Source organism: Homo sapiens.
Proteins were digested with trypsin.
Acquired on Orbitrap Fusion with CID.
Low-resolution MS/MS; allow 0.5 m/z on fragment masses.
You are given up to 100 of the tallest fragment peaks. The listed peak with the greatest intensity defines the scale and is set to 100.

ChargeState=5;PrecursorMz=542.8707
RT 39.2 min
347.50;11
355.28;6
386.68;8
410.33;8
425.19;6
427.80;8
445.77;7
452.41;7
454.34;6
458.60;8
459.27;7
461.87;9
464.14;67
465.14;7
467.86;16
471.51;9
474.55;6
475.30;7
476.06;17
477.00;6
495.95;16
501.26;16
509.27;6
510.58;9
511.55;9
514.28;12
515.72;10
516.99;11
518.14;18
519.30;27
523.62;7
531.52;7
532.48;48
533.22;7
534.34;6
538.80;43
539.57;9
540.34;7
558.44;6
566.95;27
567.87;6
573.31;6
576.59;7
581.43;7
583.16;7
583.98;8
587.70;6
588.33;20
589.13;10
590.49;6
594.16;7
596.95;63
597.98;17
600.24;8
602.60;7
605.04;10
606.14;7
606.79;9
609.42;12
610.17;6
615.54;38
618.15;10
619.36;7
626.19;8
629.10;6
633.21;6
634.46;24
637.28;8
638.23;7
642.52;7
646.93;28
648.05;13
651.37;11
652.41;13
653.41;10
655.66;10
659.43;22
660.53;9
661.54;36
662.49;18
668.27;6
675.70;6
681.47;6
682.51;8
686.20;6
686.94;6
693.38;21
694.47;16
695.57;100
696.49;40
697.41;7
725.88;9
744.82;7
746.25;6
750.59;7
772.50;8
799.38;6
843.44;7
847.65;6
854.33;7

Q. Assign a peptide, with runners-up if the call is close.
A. HIKEEPLSEEEPC[Carbamidomethyl]TSTAIASPEKK
Confidence: firm
Lower-ranked matches: none found

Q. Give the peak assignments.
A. y4 (501.26) | y5 (588.33) | y6 (659.43) | y7 (772.50) | y8 (843.44) | y12^2 (646.93) | y13^2 (695.57) | y13^3 (464.14) | b5 (637.28) | b9^2 (532.48) | b10^2 (596.95) | b11^2 (661.54) | y5 iso1 (589.13) | y6 iso1 (660.53)

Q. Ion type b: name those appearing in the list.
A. b5, b9, b10 and b11.